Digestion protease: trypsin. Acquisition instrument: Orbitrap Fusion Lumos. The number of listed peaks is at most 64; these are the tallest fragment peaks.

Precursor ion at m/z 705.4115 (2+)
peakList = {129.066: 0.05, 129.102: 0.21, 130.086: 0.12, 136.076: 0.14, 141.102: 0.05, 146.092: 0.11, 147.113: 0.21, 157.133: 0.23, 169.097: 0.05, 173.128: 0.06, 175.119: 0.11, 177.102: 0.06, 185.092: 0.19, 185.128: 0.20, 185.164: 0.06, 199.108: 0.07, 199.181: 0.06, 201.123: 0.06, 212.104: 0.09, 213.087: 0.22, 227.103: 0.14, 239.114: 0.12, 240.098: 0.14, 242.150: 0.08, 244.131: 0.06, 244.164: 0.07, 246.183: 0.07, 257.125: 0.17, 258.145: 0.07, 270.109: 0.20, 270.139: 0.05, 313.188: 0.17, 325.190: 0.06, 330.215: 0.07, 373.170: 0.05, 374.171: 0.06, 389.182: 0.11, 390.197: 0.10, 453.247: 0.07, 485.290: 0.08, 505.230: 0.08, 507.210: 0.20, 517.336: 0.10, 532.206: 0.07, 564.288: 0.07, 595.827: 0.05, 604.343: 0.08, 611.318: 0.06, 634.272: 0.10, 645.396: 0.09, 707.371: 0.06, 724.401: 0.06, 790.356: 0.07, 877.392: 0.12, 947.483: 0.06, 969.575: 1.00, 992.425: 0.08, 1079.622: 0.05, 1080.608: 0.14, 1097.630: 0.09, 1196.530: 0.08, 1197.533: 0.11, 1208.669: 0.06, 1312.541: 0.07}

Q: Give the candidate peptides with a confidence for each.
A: ALQQPNIQSALVK 99%

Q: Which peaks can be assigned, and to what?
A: 129.102 (y(1)-H2O+) | 130.086 (y(1)-NH3+) | 147.113 (y(1)+) | 157.133 (a(2)+) | 185.128 (b(2)+) | 246.183 (y(2)+) | 313.188 (b(3)+) | 325.190 (internal-PNI) | 453.247 (internal-QPNI) | 485.290 (y(9)++) | 517.336 (y(5)+) | 604.343 (y(11)-H2O++) | 611.318 (internal-PNIQSA) | 645.396 (y(6)+) | 969.575 (y(9)+) | 1079.622 (y(10)-H2O+) | 1080.608 (y(10)-NH3+) | 1097.630 (y(10)+) | 1208.669 (y(11)-NH3+)

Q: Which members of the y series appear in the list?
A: y1, y2, y5, y6, y9 and y10.

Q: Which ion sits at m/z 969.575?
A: The ion y(9)+ accounts for m/z 969.575: the last 9 residues (PNIQSALVK), charge 1+.